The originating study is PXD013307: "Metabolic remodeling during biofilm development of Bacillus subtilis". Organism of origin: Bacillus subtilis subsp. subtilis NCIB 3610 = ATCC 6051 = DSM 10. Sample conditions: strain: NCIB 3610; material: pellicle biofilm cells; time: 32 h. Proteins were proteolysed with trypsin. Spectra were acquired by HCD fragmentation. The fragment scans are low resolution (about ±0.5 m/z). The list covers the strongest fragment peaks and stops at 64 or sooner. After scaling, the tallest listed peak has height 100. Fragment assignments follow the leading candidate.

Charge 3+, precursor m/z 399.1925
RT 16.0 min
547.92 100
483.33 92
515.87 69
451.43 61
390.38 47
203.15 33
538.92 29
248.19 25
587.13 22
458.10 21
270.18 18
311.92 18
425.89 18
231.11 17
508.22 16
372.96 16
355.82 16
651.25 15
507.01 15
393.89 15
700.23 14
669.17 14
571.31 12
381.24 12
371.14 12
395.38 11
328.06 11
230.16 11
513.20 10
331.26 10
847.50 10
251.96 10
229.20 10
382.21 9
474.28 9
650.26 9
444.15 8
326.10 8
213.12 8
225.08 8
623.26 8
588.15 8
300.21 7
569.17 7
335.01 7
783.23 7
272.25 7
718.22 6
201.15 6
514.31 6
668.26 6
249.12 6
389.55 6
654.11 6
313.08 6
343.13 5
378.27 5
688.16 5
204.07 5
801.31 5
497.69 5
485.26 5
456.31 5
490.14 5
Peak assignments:
547.92 → y9++
483.33 → y8++
203.15 → a2
248.19 → y2
425.89 → y7++
231.11 → b2
508.22 → y4
395.38 → y3
328.06 → b3-H2O
230.16 → y2-H2O
251.96 → b4++
213.12 → b2-H2O
623.26 → y5
378.27 → y3-NH3
688.16 → b6
801.31 → b7
485.26 → b4-NH3
Suggested sequence: TEDRADIM[Oxidation]TK, probability 0.99
Elemental formula: C47H82N14O20S; Calculated mass: 1194.5551 Da; Explained intensity: 38%; Organism: Bacillus subtilis